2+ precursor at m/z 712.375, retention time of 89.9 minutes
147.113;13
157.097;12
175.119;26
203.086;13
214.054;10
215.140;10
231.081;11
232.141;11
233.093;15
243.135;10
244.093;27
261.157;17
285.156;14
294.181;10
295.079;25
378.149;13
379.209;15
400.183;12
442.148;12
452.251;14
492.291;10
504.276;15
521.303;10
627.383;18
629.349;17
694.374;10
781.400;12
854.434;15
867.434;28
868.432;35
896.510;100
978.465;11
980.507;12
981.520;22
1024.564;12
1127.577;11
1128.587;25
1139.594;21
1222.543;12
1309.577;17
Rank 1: GVQDQPGLHLFGR
ID confidence: 0.99
Runners-up: -
Mods: none
Molecular formula: C63H98N20O18
Calculated monoisotopic mass: 1422.7368 Da
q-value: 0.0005
Precursor neutral mass: 1422.735 Da
Peak assignments: y8 896.510; y1 175.119; y10 1139.594; y5 629.349; y3 379.209; y9-NH3(2+) 504.276; b3 285.156; b2 157.097; y9 1024.564; b4 400.183; y2 232.141; y4 492.291

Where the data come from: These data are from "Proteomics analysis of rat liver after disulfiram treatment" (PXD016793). Organism of origin: Rattus norvegicus. Proteolysis was carried out with trypsin. MS/MS on Q Exactive, fragmentation by HCD.